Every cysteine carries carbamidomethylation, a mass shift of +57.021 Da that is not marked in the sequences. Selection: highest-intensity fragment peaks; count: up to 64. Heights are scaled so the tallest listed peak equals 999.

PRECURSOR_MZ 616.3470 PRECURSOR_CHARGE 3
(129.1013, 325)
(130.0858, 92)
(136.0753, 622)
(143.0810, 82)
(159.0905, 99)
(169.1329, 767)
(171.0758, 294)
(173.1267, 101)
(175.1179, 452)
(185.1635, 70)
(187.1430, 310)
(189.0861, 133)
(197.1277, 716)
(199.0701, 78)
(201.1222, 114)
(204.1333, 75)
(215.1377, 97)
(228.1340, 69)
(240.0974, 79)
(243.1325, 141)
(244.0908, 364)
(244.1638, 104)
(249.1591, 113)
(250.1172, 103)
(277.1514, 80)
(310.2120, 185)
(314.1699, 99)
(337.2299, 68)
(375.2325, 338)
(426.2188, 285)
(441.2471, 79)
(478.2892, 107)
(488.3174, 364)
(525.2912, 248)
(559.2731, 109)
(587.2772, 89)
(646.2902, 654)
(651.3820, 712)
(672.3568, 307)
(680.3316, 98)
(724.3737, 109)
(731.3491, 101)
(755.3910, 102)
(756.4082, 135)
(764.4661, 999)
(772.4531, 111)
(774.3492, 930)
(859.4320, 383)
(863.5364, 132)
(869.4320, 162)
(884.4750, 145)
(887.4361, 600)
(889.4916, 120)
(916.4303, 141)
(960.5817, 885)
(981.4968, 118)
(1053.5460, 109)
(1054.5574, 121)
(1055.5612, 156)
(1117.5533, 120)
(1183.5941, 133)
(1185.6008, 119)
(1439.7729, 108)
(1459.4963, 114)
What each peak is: 764.4661 -> y6, 774.3492 -> b6, 960.5817 -> y8, 169.1329 -> PV-CO internal, 197.1277 -> PV internal, 651.3820 -> y5, 646.2902 -> b5, 136.0753 -> imm(Y), 887.4361 -> b7, 175.1179 -> y1, 488.3174 -> y4, 244.0908 -> DQ internal, 375.2325 -> y3, 310.2120 -> LPV internal, 869.4320 -> b7-H2O, 863.5364 -> y7, 201.1222 -> IS internal, 249.1591 -> LY-CO internal, 250.1172 -> a2, 173.1267 -> IS-CO internal, 277.1514 -> LY internal
Hits:
1) NYRPDQLPVLYIISR	near certain
Modified residues: none | Formula: C85H135N23O23 | Calculated mass: 1846.0101 Da | Precursor error: +4.9 ppm | Explained intensity: 61% | Backbone bonds with an ion: 9 of 14 | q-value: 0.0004 | Protein: FAF1 (MEDL_24155, A0A8S3RP21) | Residues: 471-485 | Organism: Mytilus edulis | Measured neutral mass: 1846.019 Da

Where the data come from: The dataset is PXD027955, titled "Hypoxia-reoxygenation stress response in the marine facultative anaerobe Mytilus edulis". The sample analysed here came from Mytilus edulis. Recorded for this sample: material: digestive gland mitochondria; extract: phosphoprotein enrichment; treatment: normoxic control. enzyme=trypsin. Data were collected on Q Exactive.